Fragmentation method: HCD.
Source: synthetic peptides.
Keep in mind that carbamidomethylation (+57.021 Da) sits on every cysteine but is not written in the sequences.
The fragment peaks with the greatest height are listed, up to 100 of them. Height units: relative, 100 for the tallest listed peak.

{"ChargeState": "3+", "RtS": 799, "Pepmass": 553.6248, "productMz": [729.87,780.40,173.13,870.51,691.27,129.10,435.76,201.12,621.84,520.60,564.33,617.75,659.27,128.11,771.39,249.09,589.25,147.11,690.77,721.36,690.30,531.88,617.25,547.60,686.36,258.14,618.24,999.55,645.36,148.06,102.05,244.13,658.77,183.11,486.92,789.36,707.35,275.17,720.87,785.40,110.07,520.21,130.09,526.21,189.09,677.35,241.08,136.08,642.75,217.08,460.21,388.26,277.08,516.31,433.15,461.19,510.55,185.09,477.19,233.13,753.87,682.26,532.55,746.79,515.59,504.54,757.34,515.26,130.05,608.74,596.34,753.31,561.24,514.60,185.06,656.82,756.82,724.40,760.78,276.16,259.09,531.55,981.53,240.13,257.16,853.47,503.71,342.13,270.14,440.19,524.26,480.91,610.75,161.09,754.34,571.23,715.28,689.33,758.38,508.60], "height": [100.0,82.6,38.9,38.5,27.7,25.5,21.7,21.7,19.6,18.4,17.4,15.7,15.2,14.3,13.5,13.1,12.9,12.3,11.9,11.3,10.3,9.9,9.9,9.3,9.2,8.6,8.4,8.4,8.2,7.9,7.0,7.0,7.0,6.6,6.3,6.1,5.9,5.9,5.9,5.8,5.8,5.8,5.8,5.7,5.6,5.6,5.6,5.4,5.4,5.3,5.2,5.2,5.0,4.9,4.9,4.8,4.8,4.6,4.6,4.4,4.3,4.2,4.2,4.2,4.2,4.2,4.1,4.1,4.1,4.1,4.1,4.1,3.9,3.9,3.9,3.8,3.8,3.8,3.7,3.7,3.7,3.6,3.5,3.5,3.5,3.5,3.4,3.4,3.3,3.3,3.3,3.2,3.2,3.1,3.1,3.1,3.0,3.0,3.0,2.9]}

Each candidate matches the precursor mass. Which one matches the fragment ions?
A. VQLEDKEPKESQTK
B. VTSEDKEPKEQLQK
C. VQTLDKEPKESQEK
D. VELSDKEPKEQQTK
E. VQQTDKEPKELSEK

B (VTSEDKEPKEQLQK). Matched fragment ions of the b and y series: 2 for A, 15 for B, 3 for C, 2 for D and 3 for E.

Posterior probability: 99%
Fragment annotation: [(147.11, "y1"), (275.17, "y2"), (388.26, "y3"), (516.31, "y4"), (645.36, "y5"), (870.51, "y7"), (435.76, "y7^2"), (999.55, "y8"), (564.33, "y9^2"), (621.84, "y10^2"), (686.36, "y11^2"), (729.87, "y12^2"), (486.92, "y12^3"), (780.40, "y13^2"), (520.60, "y13^3"), (201.12, "b2"), (789.36, "b7"), (129.10, "y1-H2O"), (130.09, "y1-NH3"), (257.16, "y2-H2O"), (258.14, "y2-NH3"), (853.47, "y7-NH3"), (677.35, "y11-H2O^2"), (720.87, "y12-H2O^2"), (721.36, "y12-NH3^2"), (771.39, "y13-H2O^2"), (183.11, "b2-H2O"), (270.14, "b3-H2O"), (173.13, "a2"), (161.09, "int(TS-CO)"), (189.09, "int(TS)"), (217.08, "int(SE)"), (244.13, "int(DK)"), (433.15, "int(TSED)"), (460.21, "int(SEDK)"), (596.34, "int(PKEQL)"), (724.40, "int(PKEQLQ)"), (102.05, "imm E")]